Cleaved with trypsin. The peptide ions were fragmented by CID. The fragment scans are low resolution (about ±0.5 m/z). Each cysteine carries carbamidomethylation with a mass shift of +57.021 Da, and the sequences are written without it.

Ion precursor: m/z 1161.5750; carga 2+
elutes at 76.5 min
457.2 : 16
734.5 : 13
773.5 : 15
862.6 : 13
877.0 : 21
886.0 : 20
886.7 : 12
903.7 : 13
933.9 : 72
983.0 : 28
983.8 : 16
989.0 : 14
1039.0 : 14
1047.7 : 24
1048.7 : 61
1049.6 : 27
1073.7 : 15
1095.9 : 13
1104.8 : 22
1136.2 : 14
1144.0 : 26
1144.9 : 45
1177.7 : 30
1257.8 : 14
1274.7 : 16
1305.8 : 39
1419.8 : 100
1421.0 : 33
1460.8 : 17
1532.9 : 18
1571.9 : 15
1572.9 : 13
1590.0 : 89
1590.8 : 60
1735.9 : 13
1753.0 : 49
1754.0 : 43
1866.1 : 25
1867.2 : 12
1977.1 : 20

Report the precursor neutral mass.
The expression (m/z − 1.00728) × 2 evaluates to 2321.135 Da.

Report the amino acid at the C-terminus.
K, that is, lysine.

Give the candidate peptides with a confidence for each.
* NNEVLYGINKEGEQCGVASLK	99%

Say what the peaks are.
734.5 [y7], 862.6 [y8], 1048.7 [y10], 1177.7 [y11], 1305.8 [y12], 1419.8 [y13], 1532.9 [y14], 1590.0 [y15], 1753.0 [y16], 877.0 [y16^2+], 1866.1 [y17], 933.9 [y17^2+], 983.0 [y18^2+], 1047.7 [y19^2+], 1104.8 [y20^2+], 457.2 [b4], 903.7 [b8], 1274.7 [b11], 1460.8 [b13], 1735.9 [y16-17], 773.5 [b7-17], 886.7 [b8-17], 1257.8 [b11-17], 1571.9 [y15-18 or b14-17], 1049.6 [y10 13C], 1421.0 [y13 13C], 1590.8 [y15 13C], 1754.0 [y16 13C], 1867.2 [y17 13C]

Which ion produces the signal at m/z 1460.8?
The peak at m/z 1460.8 is the ion b13, which here means the first 13 residues (NNEVLYGINKEGE), charge 1+.

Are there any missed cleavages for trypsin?
No cut occurred after K10, so the count is 1.

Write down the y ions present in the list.
y7, y8, y10, y11, y12, y13, y14, y15, y16, y17, y18, y19 and y20.